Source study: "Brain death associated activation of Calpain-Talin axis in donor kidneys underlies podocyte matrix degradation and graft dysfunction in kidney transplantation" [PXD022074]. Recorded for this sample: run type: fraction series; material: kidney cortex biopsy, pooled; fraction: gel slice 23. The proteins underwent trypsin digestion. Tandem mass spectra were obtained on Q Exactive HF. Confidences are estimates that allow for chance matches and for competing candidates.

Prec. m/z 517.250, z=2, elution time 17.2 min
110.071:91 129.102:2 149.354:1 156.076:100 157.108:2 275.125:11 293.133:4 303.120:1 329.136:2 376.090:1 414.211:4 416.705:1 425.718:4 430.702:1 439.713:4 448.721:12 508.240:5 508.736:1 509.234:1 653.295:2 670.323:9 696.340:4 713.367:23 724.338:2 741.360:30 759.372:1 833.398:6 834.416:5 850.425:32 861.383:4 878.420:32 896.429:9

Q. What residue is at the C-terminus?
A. Histidine, written H.

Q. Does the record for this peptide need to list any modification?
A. None.

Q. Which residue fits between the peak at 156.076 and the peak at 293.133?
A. Observed 137.057, residue mass 137.059, matched to histidine (H).

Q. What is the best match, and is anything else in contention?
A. RQEQAGAHH
Reliability: almost certain, 98%

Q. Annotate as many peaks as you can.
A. 156.076 (y1+); 110.071 (H immonium); 850.425 (a8+); 878.420 (b8+); 741.360 (b7+); 713.367 (a7+); 275.125 (y2-H2O+); 670.323 (b6+); 508.240 (precursor-H2O++); 293.133 (y2+); 439.713 (b8++); 414.211 (b3+); 861.383 (b8-NH3+); 653.295 (b6-NH3+); 724.338 (b7-NH3+); 509.234 (precursor-NH3++ isotope); 508.736 (precursor-NH3++); 430.702 (b8-H2O++)